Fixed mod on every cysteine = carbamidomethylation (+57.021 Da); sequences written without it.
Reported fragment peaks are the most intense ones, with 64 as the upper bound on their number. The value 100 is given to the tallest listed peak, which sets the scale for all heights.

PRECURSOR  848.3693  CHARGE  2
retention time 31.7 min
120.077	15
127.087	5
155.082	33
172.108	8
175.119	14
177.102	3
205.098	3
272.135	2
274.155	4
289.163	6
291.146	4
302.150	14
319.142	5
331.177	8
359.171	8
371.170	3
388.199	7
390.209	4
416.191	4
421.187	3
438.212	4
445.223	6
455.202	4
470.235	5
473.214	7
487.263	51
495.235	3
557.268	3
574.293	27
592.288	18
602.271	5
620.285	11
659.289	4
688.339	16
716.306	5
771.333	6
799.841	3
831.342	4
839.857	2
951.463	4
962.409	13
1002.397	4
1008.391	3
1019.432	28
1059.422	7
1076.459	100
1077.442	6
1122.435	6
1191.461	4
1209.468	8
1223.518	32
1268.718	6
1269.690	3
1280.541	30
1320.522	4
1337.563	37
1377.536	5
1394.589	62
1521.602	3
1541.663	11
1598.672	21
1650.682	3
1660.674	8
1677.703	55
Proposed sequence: PGFGGGFGGNCNSPTNR
P(correct): 0.99
PTMs: only the fixed ones
Formula: C70H102N24O24S
Monoisotopic mass: 1694.7220 Da
Mass error: +1.2 ppm
Taxon: Sordaria macrospora
Termini: one end was not made by the enzyme
Order not shown by the fragments: N10-C11
Labelled peaks:
127.087	a2
155.082	b2
175.119	y1
177.102	internal-GF-CO
205.098	internal-GF
272.135	y2-NH3
274.155	a3
289.163	y2
302.150	b3
319.142	internal-GFGG
331.177	a4
359.171	b4
388.199	a5
390.209	y3
416.191	b5
455.202	b6-H2O
470.235	y4-NH3
473.214	b6
487.263	y4
557.268	y5-NH3
574.293	y5
592.288	a7
602.271	b7-H2O
620.285	b7
659.289	b8-H2O
688.339	y6
716.306	b9-H2O
771.333	y15++
799.841	y16++
831.342	b10-NH3
839.857	precursor-NH3++
962.409	y8
1002.397	y9-NH3
1008.391	b11
1019.432	y9
1059.422	y10-NH3
1076.459	y10
1122.435	b12
1191.461	b13-H2O
1209.468	b13
1223.518	y11
1280.541	y12
1320.522	y13-NH3
1337.563	y13
1394.589	y14
1521.602	b16
1541.663	y15
1598.672	y16

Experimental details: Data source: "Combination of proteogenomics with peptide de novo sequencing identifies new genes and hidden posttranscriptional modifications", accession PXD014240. Origin (species): Sordaria macrospora. Conditions of this sample: strain: R19027 (wild type); genotype: wild type; genome: PRJNA391581; material: mycelium; time: 7 days; medium: BMM liquid medium; method: trypsin digestion, pH 8. Proteolytic enzyme: trypsin.